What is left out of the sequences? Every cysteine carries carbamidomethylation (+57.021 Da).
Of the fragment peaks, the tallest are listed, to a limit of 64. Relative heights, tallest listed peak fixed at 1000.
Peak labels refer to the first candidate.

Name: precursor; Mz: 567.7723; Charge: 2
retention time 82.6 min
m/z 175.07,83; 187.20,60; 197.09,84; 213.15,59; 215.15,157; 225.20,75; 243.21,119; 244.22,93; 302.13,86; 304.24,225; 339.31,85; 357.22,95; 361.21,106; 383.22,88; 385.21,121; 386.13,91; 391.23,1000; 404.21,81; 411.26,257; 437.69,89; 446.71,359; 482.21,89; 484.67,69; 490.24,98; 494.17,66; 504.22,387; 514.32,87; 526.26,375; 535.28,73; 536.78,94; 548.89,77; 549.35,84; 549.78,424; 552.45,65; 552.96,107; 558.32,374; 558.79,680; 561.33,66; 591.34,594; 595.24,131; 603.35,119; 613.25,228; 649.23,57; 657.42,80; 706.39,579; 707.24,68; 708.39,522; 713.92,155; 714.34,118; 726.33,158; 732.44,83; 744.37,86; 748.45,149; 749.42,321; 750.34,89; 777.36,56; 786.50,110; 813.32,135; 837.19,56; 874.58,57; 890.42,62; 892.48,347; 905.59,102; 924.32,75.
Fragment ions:
175.07  y1 +R
304.24  y2 +E
391.23  y3 +S
504.22  y4 +L
591.34  y5 +S
706.39  y6 +D
892.48  y7 +W
446.71  y7 2+
243.21  b2 +EL
744.37  b6
874.58  y7-H2O
225.20  b2-H2O
411.26  b3-H2O
526.26  b4-H2O
613.25  b5-H2O
726.33  b6-H2O
215.15  a2
603.35  a5
558.79  p-H2O 2+
707.24  y6 isotope
ID: ELWDSLSER (confident, 99%)
Modified residues: none; Chemical formula: C49H75N13O18; Calculated monoisotopic mass: 1133.5353 Da; Precursor error: -4.6 ppm; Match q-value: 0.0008; Protein's organism: Prymnesium parvum; Residues whose order the peaks leave open: E1-L2

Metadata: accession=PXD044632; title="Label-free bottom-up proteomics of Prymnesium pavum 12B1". Sample organism: Prymnesium parvum. The sample: strain: 12B1; material: lyophilized cell pellet; extract: tryptic peptides (urea/SDS lysate). Digestion of the proteins employed trypsin. Fragmentation by CID; spectra measured on Orbitrap Fusion. Fragment m/z values are accurate only to about 0.5.